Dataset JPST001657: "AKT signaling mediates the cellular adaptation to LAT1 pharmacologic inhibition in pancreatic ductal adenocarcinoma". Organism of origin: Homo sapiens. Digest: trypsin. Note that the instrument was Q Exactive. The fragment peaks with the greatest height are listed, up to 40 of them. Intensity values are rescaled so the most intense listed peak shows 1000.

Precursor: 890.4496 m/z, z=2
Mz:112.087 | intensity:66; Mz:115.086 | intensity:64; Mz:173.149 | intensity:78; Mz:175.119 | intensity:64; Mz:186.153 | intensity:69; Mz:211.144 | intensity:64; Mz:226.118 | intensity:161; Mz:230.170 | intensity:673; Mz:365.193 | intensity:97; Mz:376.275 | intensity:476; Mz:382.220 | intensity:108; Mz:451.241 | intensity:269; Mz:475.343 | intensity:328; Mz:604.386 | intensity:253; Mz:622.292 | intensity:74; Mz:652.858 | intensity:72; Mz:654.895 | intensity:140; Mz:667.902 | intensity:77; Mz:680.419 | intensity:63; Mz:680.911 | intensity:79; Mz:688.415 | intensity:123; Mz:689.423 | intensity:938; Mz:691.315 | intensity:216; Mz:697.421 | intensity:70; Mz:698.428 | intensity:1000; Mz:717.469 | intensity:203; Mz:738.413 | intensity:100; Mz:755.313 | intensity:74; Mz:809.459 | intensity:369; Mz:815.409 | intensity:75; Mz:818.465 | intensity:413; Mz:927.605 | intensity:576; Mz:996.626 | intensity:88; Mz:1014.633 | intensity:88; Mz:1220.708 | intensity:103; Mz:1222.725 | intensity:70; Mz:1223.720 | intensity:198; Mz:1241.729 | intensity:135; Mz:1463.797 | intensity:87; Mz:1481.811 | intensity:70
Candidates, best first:
  [Acetyl]-M[Oxidation]DPQRS[Phospho]PLLEVK[TMT6plex] - 99%
Chemical formula: C71[13C]4H128N18[15N]O26PS | Backbone bonds with an ion: 6 of 11 | Protein: Kinesin-like protein KIFC1 (KIFC1, Q9BW19) | Location: 1-12 | Protein's organism: Homo sapiens | Order taken from the database: M1-D2, P3-S6, P7-L8
Ions assigned:
Mz:112.087 | intensity:66 | ann:imm R-NH3; Mz:115.086 | intensity:64 | ann:unknown; Mz:173.149 | intensity:78 | ann:unknown; Mz:175.119 | intensity:64 | ann:unknown; Mz:186.153 | intensity:69 | ann:unknown; Mz:211.144 | intensity:64 | ann:unknown; Mz:226.118 | intensity:161 | ann:unknown; Mz:230.170 | intensity:673 | ann:whole tag; Mz:365.193 | intensity:97 | ann:unknown; Mz:376.275 | intensity:476 | ann:y1; Mz:382.220 | intensity:108 | ann:internal-PQR; Mz:451.241 | intensity:269 | ann:unknown; Mz:475.343 | intensity:328 | ann:y2; Mz:604.386 | intensity:253 | ann:y3; Mz:622.292 | intensity:74 | ann:b5-CH4SO; Mz:652.858 | intensity:72 | ann:unknown; Mz:654.895 | intensity:140 | ann:unknown; Mz:667.902 | intensity:77 | ann:unknown; Mz:680.419 | intensity:63 | ann:unknown; Mz:680.911 | intensity:79 | ann:unknown; Mz:688.415 | intensity:123 | ann:unknown; Mz:689.423 | intensity:938 | ann:y10-H3PO4(2+); Mz:691.315 | intensity:216 | ann:unknown; Mz:697.421 | intensity:70 | ann:unknown; Mz:698.428 | intensity:1000 | ann:unknown; Mz:717.469 | intensity:203 | ann:y4; Mz:738.413 | intensity:100 | ann:y10(2+); Mz:755.313 | intensity:74 | ann:b6-H3PO4; Mz:809.459 | intensity:369 | ann:unknown; Mz:815.409 | intensity:75 | ann:unknown; Mz:818.465 | intensity:413 | ann:unknown; Mz:927.605 | intensity:576 | ann:y6; Mz:996.626 | intensity:88 | ann:y7-H3PO4; Mz:1014.633 | intensity:88 | ann:unknown; Mz:1220.708 | intensity:103 | ann:unknown; Mz:1222.725 | intensity:70 | ann:unknown; Mz:1223.720 | intensity:198 | ann:unknown; Mz:1241.729 | intensity:135 | ann:unknown; Mz:1463.797 | intensity:87 | ann:unknown; Mz:1481.811 | intensity:70 | ann:unknown